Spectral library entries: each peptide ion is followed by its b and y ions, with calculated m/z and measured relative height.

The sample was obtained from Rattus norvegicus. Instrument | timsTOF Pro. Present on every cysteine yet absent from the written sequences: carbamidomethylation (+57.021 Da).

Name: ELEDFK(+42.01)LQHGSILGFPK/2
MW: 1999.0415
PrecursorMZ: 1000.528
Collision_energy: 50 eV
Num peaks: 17
244.17 100 y(2)
391.23 52 y(3)
448.26 58 y(4)
487.20 72 b(4)
561.34 81 y(5)
634.27 22 b(5)
674.42 46 y(6)
761.46 49 y(7)
804.38 63 b(6)
818.48 60 y(8)
917.46 58 b(7)
955.54 48 y(9)
1083.59 56 y(10)
1182.58 28 b(9)
1196.68 46 y(11)
1239.60 20 b(10)
1366.78 47 y(12)

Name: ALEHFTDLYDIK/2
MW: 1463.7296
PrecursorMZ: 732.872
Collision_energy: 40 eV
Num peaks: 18
260.20 100 y(2)
314.17 16 b(3)
375.22 41 y(3)
451.23 67 b(4)
538.29 40 y(4)
598.30 51 b(5)
651.37 63 y(5)
699.35 19 b(6)
766.40 35 y(6)
814.37 73 b(7)
867.45 44 y(7)
927.46 67 b(8)
1014.51 96 y(8)
1090.52 33 b(9)
1151.57 36 y(9)
1205.55 62 b(10)
1280.62 20 y(10)
1318.63 10 b(11)

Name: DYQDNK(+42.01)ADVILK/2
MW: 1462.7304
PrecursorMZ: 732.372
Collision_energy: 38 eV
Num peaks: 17
260.20 49 y(2)
279.10 61 b(2)
373.28 80 y(3)
407.16 61 b(3)
472.35 36 y(4)
522.18 35 b(4)
587.38 64 y(5)
636.23 28 b(5)
658.41 100 y(6)
806.33 40 b(6)
828.52 29 y(7)
877.37 5 b(7)
942.56 79 y(8)
1057.59 66 y(9)
1091.46 20 b(9)
1185.65 32 y(10)
1204.55 38 b(10)

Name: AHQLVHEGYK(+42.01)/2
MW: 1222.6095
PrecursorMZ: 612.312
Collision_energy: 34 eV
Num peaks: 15
209.10 61 b(2)
337.16 62 b(3)
352.19 55 y(2)
409.21 18 y(3)
450.25 68 b(4)
538.25 71 y(4)
549.31 46 b(5)
675.31 48 y(5)
686.37 33 b(6)
774.38 100 y(6)
815.42 24 b(7)
872.44 90 b(8)
887.46 35 y(7)
1015.52 33 y(8)
1035.50 69 b(9)